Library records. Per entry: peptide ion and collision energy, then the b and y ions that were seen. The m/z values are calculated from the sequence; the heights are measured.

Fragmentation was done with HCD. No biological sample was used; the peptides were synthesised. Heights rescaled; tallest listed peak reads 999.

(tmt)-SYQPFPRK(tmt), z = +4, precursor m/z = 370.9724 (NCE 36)
[266.692, 20] "y2++";[291.855, 20] "y5+++";[315.218, 240] "y3++";[376.276, 280] "y1";[388.753, 160] "y4++";[437.279, 999] "y5++";[480.266, 919] "b2";[501.308, 110] "y6++";
[608.324, 20] "b3";[629.430, 30] "y3";[776.498, 10] "y4"

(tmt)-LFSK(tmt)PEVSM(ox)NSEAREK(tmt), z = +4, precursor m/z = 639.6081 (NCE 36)
[331.213, 28] "y3++";[343.254, 208] "b1";[366.732, 999] "y4++";[376.276, 166] "y1";[431.253, 42] "y5++";[467.810, 500] "b4++";[474.769, 28] "y6++";[490.323, 83] "b2";
[505.318, 180] "y2";[531.791, 83] "y7++";[577.355, 69] "b3";[580.858, 319] "b6++";[630.392, 180] "b7++";[648.824, 14] "y9++";[673.908, 153] "b8++";[684.371, 14] "b14+++";
[689.370, 28] "y14+++";[698.359, 42] "y10++";[738.393, 83] "y15+++";[747.426, 42] "b9++";[804.447, 28] "b10++";[811.406, 97] "y12++";[847.963, 42] "b11++";[912.484, 55] "b12++";
[934.613, 14] "b4";[990.035, 14] "y13++";[1090.575, 111] "b15++"

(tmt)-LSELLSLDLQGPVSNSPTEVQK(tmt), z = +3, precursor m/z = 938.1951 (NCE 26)
[376.276, 266] "y1";[465.777, 400] "y6++";[504.334, 400] "y2";[509.293, 200] "y7++";[603.403, 200] "y3";[609.830, 133] "y9++";[672.413, 133] "b4";[707.891, 599] "y11++";
[732.445, 67] "y4";[736.401, 799] "y12++";[785.497, 466] "b5";[800.431, 133] "y13++";[833.493, 67] "y5";[872.529, 200] "b6";[930.546, 999] "y6";[985.613, 133] "b7";
[1017.578, 400] "y7";[1100.640, 466] "b8";[1131.621, 333] "y8";[1213.724, 266] "b9";[1218.653, 400] "y9";[1341.783, 533] "b10";[1398.804, 333] "b11";[1414.774, 200] "y11";
[1471.795, 133] "y12";[1594.925, 67] "b13"

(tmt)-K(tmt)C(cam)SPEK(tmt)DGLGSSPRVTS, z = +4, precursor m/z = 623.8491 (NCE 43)
[106.050, 102] "y1";[207.098, 163] "y2";[294.218, 255] "b1++";[374.233, 275] "b2++";[417.749, 449] "b3++";[473.286, 133] "b6+++";[511.629, 999] "b7+++";[530.636, 336] "b8+++";
[530.797, 224] "b5++";[559.320, 469] "y5";[568.330, 204] "b9+++";[587.338, 316] "b10+++";[587.428, 133] "b1";[616.348, 469] "b11+++";[645.359, 367] "b12+++";[646.352, 204] "y6";
[677.710, 133] "b13+++";[716.901, 184] "y12++";[729.743, 51] "b14+++";[733.384, 133] "y7";[766.939, 122] "b7++";[781.423, 61] "y13++";[790.405, 530] "y8";[829.949, 194] "y14++";
[834.491, 71] "b3";[873.465, 153] "y15++";[903.489, 92] "y9";[924.019, 61] "b11++";[953.481, 153] "y16++";[960.511, 907] "y10";[1060.586, 82] "b5";[1075.538, 184] "y11"

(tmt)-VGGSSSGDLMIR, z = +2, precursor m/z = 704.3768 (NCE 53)
[175.119, 999] "y1";[288.203, 130] "y2";[329.239, 310] "b1";[386.260, 160] "b2";[419.243, 80] "y3";[443.282, 180] "b3";[530.314, 170] "b4";[532.328, 360] "y4";
[617.346, 90] "b5";[704.376, 50] "y6";[761.399, 50] "b7";[791.408, 10] "y7";[876.426, 410] "b8"

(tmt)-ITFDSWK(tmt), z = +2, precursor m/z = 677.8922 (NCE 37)
[343.254, 839] "b1";[376.276, 679] "y1";[444.302, 360] "b2";[562.355, 270] "y2";[591.370, 110] "b3";[649.387, 999] "y3";[706.397, 809] "b4";[764.414, 220] "y4";
[793.429, 220] "b5";[911.482, 170] "y5";[979.509, 70] "b6";[1012.530, 390] "y6"

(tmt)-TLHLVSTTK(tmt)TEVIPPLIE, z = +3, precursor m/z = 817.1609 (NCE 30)
[148.060, 30] "y1";[261.145, 110] "y2";[291.184, 20] "b3++";[331.218, 10] "b1";[347.726, 20] "b4++";[397.260, 30] "b5++";[444.302, 30] "b2";[471.281, 40] "y4";
[568.334, 629] "y5";[581.361, 40] "b3";[681.418, 10] "y6";[694.445, 30] "b4";[720.453, 40] "b9++";[770.977, 20] "b10++";[793.513, 30] "b5";[835.498, 190] "b11++";
[885.032, 589] "b12++";[941.574, 999] "b13++";[990.101, 10] "b14++";[1095.169, 70] "b16++"

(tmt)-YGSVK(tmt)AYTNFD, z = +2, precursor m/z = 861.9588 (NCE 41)
[281.113, 140] "y2";[393.234, 629] "b1";[450.255, 370] "b2";[497.310, 749] "b5++";[532.829, 669] "b6++";[537.287, 999] "b3";[614.361, 519] "b7++";[636.355, 609] "b4";
[664.884, 210] "b8++";[721.906, 400] "b9++";[795.440, 50] "b10++";[993.613, 160] "b5";[1064.651, 40] "b6";[1087.562, 70] "y7";[1330.684, 40] "y10"

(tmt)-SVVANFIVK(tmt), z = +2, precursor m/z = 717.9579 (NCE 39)
[317.202, 689] "b1";[376.276, 999] "y1";[416.271, 999] "b2";[475.344, 699] "y2";[515.339, 809] "b3";[586.376, 480] "b4";[588.428, 390] "y3";[700.419, 599] "b5";
[735.497, 260] "y4";[847.488, 559] "b6";[849.540, 280] "y5";[920.577, 370] "y6";[960.572, 340] "b7";[1019.645, 190] "y7";[1059.640, 170] "b8";[1118.714, 70] "y8"